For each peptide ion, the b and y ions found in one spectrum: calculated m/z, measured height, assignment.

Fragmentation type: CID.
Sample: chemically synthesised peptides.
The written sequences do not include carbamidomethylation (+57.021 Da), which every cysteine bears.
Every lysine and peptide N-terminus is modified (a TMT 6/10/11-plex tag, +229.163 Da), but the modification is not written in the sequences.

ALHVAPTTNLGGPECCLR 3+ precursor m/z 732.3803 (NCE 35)
x=276.179 y=5 (b3++); x=301.207 y=3 (b1); x=325.713 y=7 (b4++); x=361.232 y=13 (b5++)
x=414.291 y=8 (b2); x=417.683 y=7 (y6++); x=446.194 y=3 (y7++); x=448.234 y=4 (y3)
x=460.282 y=6 (b7++); x=474.705 y=4 (y8++); x=510.806 y=6 (b8++); x=531.247 y=7 (y9++)
x=551.350 y=12 (b3); x=567.827 y=41 (b9++); x=588.268 y=1 (y10++); x=608.264 y=9 (y4)
x=624.369 y=100 (b10++); x=638.792 y=3 (y11++); x=650.419 y=20 (b4); x=652.880 y=26 (b11++)
x=681.391 y=32 (b12++); x=689.316 y=7 (y12++); x=721.456 y=81 (b5); x=737.307 y=1 (y5)
x=773.361 y=10 (y14++); x=794.438 y=7 (b14++); x=822.895 y=3 (y15++); x=834.360 y=24 (y6)
x=874.454 y=6 (b15++); x=891.381 y=33 (y7); x=919.556 y=2 (b7); x=947.967 y=2 (y17++)
x=948.403 y=95 (y8); x=954.469 y=3 (b16++); x=1011.011 y=10 (b17++); x=1020.604 y=5 (b8)
x=1061.487 y=16 (y9); x=1134.647 y=2 (b9); x=1175.530 y=11 (y10); x=1247.731 y=2 (b10)
x=1276.577 y=5 (y11); x=1304.752 y=3 (b11); x=1361.774 y=2 (b12); x=1474.678 y=7 (y13)
x=1545.715 y=1 (y14)

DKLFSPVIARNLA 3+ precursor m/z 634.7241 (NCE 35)
x=345.197 y=12 (b1); x=351.731 y=27 (b2++); x=408.273 y=49 (b3++); x=427.266 y=4 (y8++)
x=473.283 y=5 (y4); x=481.807 y=50 (b4++); x=525.323 y=100 (b5++); x=544.320 y=15 (y5)
x=573.850 y=18 (b6++); x=600.859 y=1 (y11++); x=623.384 y=18 (b7++); x=657.404 y=28 (y6)
x=679.926 y=31 (b8++); x=702.455 y=3 (b2); x=715.445 y=18 (b9++); x=756.473 y=11 (y7)
x=779.488 y=32 (y12++); x=793.495 y=2 (b10++); x=815.539 y=8 (b3); x=850.517 y=4 (b11++)
x=853.525 y=81 (y8); x=940.557 y=47 (y9); x=962.608 y=7 (b4); x=1049.640 y=8 (b5)
x=1087.626 y=17 (y10); x=1200.710 y=7 (y11); x=1245.761 y=1 (b7)

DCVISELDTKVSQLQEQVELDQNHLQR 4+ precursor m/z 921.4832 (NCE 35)
x=303.178 y=6 (y2); x=345.197 y=4 (b1); x=398.215 y=6 (y6++); x=416.262 y=11 (y3)
x=455.728 y=5 (y7++); x=503.587 y=1 (y12+++); x=505.228 y=4 (b2); x=512.270 y=7 (y8++)
x=553.320 y=15 (y4); x=576.791 y=6 (y9++); x=604.296 y=11 (b3); x=626.326 y=7 (y10++)
x=655.664 y=1 (y16+++); x=667.363 y=17 (y5); x=690.355 y=4 (y11++); x=717.380 y=15 (b4)
x=754.876 y=6 (y12++); x=795.422 y=21 (y6); x=804.412 y=5 (b5); x=810.439 y=68 (b10++)
x=818.906 y=2 (y13++); x=841.456 y=52 (y19+++); x=859.974 y=40 (b11++); x=875.448 y=4 (y14++)
x=879.798 y=3 (y20+++); x=903.490 y=23 (b12++); x=910.449 y=22 (y7); x=933.455 y=14 (b6)
x=960.507 y=2 (y22+++); x=967.519 y=67 (b13++); x=982.993 y=5 (y16++); x=1023.533 y=67 (y8)
x=1027.212 y=2 (y24+++); x=1032.527 y=3 (y17++); x=1046.539 y=5 (b7); x=1088.090 y=51 (b15++)
x=1089.890 y=24 (b24+++); x=1113.579 y=4 (y26+++); x=1127.585 y=22 (b25+++); x=1152.576 y=100 (y9)
x=1161.566 y=35 (b8); x=1170.271 y=33 (b26+++); x=1211.156 y=2 (y18++); x=1216.641 y=35 (b17++)
x=1251.644 y=21 (y10); x=1261.680 y=3 (y19++); x=1262.614 y=3 (b9); x=1266.175 y=11 (b18++)
x=1319.193 y=3 (y20++); x=1330.696 y=24 (b19++); x=1375.735 y=2 (y21++); x=1379.703 y=8 (y11)
x=1387.238 y=5 (b20++); x=1444.752 y=32 (b21++); x=1508.745 y=11 (y12); x=1565.803 y=4 (b23++)
x=1619.871 y=2 (b10); x=1636.804 y=2 (y13)

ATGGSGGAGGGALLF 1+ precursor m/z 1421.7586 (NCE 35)
x=459.276 y=2 (b3); x=516.298 y=3 (b4); x=603.330 y=6 (b5); x=660.351 y=7 (b6)
x=717.373 y=13 (b7); x=788.410 y=20 (b8); x=819.436 y=1 (y10); x=845.431 y=14 (b9)
x=902.453 y=13 (b10); x=959.474 y=25 (b11); x=1020.511 y=1 (y13); x=1030.511 y=66 (b12)
x=1121.559 y=2 (y14); x=1143.596 y=100 (b13); x=1256.680 y=97 (b14)

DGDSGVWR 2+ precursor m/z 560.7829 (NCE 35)
x=175.119 y=5 (y1); x=345.197 y=11 (b1); x=361.198 y=2 (y2); x=402.219 y=2 (b2)
x=517.288 y=98 (y4); x=604.320 y=100 (y5); x=661.299 y=11 (b5); x=719.347 y=1 (y6)
x=760.367 y=36 (b6); x=776.369 y=14 (y7); x=946.447 y=10 (b7)